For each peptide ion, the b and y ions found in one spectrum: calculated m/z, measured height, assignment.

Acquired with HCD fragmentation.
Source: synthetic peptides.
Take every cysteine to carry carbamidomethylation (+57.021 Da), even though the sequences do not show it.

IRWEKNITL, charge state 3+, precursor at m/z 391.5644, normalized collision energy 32
132.10 100 y1
233.15 14 y2
270.19 33 b2
357.21 9 b5++
414.23 82 b6++
456.27 17 b3
470.77 14 b7++
521.30 3 b8++
585.31 78 b4
713.41 69 b5
827.45 42 b6

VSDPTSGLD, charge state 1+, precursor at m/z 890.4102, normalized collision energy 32
247.13 6 y2
302.13 12 b3
391.18 9 y4
500.24 18 b5
587.27 17 b6
589.28 100 y6
644.29 25 b7
704.31 14 y7
757.37 37 b8

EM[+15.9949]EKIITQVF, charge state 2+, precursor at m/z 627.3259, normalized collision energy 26
166.09 78 y1
265.15 77 y2
277.09 10 b2
380.70 2 b6++
393.21 7 y3
406.13 4 b3
431.22 6 b7++
494.26 13 y4
495.25 100 b8++
534.22 5 b4
544.79 47 b9++
607.34 2 y5
647.31 15 b5
760.39 34 b6
848.52 3 y7
861.44 17 b7
977.57 9 y8
989.50 85 b8
1088.57 19 b9

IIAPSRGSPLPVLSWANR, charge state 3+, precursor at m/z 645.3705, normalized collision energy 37
175.12 27 y1
227.18 43 b2
273.64 1 y4++
289.16 4 y2
298.21 6 b3
360.20 14 y3
391.73 3 b8++
440.26 3 b9++
471.76 7 y8++
496.80 1 b10++
528.30 2 y9++
545.32 3 b11++
546.28 22 y4
633.31 66 y5
638.40 2 b6
726.91 2 y13++
746.39 77 y6
770.42 2 y14++
782.45 13 b8
818.95 41 y15++
845.46 31 y7
854.47 100 y16++
879.50 11 b9
880.50 4 b17++
911.01 22 y17++
942.52 75 y8
992.59 48 b10
1055.60 2 y9
1152.65 8 y10
1188.71 3 b12
1239.68 2 y11
1296.71 6 y12

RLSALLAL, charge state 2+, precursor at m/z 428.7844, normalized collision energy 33
132.10 47 y1
203.14 33 y2
357.22 1 b3
428.26 20 b4
541.35 94 b5
654.43 100 b6
725.47 42 b7

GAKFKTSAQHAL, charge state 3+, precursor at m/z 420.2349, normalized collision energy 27
129.07 15 b2
132.10 31 y1
203.14 35 y2
257.16 9 b3
266.67 3 b5++
313.67 5 y6++
317.19 18 b6++
340.20 20 y3
360.71 3 b7++
364.19 4 y7++
404.23 22 b4
428.24 7 y8++
460.25 9 b9++
468.26 10 y4
501.77 38 y9++
528.78 100 b10++
532.32 20 b5
539.29 22 y5
564.30 42 b11++
565.82 46 y10++
626.33 41 y6
727.37 20 y7
791.44 3 b8
855.47 4 y8
919.50 14 b9
1002.54 3 y9

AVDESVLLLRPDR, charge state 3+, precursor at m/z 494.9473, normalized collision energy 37
171.11 28 b2
175.12 51 y1
286.14 5 b3
328.70 3 y5++
385.24 6 y6++
387.20 18 y3
441.78 12 y7++
491.31 10 y8++
534.83 41 y9++
543.30 1 y4
599.35 50 y10++
656.38 2 y5
656.86 100 y11++
706.40 4 y12++
769.47 2 y6
882.55 2 y7